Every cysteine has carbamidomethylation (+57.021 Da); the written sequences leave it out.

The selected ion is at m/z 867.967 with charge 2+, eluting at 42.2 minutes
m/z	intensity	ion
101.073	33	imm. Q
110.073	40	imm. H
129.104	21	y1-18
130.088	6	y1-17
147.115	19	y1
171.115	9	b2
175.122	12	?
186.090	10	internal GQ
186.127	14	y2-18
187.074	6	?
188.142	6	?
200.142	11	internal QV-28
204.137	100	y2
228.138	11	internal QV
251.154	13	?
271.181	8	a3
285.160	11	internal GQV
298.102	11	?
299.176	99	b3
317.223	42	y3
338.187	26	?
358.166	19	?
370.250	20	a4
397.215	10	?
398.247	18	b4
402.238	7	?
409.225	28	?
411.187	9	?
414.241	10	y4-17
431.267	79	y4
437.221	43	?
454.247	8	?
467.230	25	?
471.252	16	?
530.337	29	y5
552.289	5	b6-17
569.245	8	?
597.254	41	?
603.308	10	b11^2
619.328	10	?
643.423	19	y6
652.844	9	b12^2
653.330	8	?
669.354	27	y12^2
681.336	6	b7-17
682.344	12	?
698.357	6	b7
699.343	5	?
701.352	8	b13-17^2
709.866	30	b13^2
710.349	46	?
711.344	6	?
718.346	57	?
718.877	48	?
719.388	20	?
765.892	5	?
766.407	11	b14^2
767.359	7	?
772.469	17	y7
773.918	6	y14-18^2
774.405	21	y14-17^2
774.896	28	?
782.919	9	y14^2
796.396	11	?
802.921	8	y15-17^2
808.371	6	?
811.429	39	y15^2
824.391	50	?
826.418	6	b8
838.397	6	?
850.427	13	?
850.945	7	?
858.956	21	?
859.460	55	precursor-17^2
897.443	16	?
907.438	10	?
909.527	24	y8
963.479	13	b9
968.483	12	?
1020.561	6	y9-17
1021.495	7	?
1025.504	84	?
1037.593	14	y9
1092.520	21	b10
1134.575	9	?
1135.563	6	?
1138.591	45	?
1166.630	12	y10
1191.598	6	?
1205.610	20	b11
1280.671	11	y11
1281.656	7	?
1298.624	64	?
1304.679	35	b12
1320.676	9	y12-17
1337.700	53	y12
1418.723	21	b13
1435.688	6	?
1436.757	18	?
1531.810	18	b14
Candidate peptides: {"IGQVGNEQHELVNIGK": "highly likely"}
PTMs: none; Theoretical neutral mass: 1733.9060 Da; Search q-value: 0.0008; Taxon: Brochothrix thermosphacta; Measured neutral mass: 1733.919 Da

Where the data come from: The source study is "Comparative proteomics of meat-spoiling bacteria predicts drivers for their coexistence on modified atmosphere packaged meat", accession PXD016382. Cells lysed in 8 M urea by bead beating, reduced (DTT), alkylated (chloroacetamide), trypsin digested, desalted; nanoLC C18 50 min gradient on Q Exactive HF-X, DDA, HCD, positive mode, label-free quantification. The enzyme used for digestion was trypsin. Acquisition details: instrument Q Exactive HF-X, fragmentation HCD.